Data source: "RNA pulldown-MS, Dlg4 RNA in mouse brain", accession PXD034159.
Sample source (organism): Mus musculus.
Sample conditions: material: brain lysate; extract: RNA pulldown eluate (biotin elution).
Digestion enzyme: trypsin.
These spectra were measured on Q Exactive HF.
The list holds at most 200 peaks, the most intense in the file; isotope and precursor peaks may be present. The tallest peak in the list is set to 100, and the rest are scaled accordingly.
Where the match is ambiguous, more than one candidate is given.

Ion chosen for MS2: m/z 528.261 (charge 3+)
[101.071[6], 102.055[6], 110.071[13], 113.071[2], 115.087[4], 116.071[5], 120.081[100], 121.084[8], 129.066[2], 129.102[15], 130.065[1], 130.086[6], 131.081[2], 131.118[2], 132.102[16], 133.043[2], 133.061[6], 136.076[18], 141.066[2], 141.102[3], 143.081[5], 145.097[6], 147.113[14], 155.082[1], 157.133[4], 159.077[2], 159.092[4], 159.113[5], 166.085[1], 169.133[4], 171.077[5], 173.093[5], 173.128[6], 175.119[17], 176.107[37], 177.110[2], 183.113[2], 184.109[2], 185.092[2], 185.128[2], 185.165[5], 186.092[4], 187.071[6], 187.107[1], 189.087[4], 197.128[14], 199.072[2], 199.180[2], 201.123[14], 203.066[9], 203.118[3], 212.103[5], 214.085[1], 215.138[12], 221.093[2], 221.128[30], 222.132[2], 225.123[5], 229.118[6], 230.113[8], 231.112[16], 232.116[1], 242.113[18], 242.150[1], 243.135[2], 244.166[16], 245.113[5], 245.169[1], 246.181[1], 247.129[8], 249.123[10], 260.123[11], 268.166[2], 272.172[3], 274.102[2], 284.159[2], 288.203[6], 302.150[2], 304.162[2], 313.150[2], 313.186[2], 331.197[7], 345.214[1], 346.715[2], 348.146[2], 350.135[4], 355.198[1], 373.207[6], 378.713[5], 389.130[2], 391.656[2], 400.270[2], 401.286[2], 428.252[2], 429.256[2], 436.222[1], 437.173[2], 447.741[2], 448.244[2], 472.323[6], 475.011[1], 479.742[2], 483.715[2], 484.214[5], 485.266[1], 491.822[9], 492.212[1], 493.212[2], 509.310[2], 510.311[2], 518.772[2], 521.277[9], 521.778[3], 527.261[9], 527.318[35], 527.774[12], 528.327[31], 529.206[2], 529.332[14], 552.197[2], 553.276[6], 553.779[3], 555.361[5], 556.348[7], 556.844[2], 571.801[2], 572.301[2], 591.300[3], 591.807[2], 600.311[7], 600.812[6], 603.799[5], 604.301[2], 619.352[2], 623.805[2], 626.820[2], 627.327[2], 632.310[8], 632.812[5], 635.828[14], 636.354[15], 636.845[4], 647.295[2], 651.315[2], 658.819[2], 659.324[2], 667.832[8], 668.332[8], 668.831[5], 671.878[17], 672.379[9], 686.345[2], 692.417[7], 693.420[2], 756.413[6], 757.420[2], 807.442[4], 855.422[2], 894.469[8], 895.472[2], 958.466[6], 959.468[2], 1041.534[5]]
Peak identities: [(175.119, "y1 +R"), (288.203, "y2 +L"), (401.286, "y3 +L"), (472.323, "y4 +A"), (756.413, "y6 +HM[Oxidation]"), (378.713, "y6^2"), (436.222, "y7^2 +D"), (479.742, "y8^2 +S"), (553.276, "y9^2 +F"), (603.799, "y10^2 +T"), (632.310, "y11^2 +G"), (667.832, "y12^2 +A"), (249.123, "b2 +FT"), (555.361, "y5-CH4SO"), (692.417, "y6-CH4SO"), (346.715, "y6-CH4SO^2"), (807.442, "y7-CH4SO"), (447.741, "y8-CH4SO^2"), (521.277, "y9-CH4SO^2"), (571.801, "y10-CH4SO^2"), (600.311, "y11-CH4SO^2"), (635.828, "y12-CH4SO^2"), (658.819, "y12-H2O^2"), (231.112, "b2-H2O"), (302.150, "b3-H2O"), (221.128, "a2"), (212.103, "internal-TAG-H2O"), (230.113, "internal-TAG"), (350.135, "internal-FSD"), (110.071, "immonium H"), (120.081, "immonium F"), (121.084, "immonium F M+1"), (222.132, "a2 M+1"), (232.116, "b2-H2O M+1"), (448.244, "y8-CH4SO^2 M+1"), (521.778, "y9-CH4SO^2 M+1"), (553.779, "y9^2 M+1"), (572.301, "y10-CH4SO^2 M+1"), (600.812, "y11-CH4SO^2 M+1"), (604.301, "y10^2 M+1"), (632.812, "y11^2 M+1"), (659.324, "y12-H2O^2 M+1"), (668.332, "y12^2 M+1"), (668.831, "y12^2 M+2"), (693.420, "y6-CH4SO M+1"), (757.420, "y6 M+1")]
First choice: FTAGTFSDHM[Oxidation]ALLR
Confidence: 99%
Other candidates: none found
Share of listed intensity explained: 37%
Protein's organism: Mus musculus
Measured neutral mass: 1581.761 Da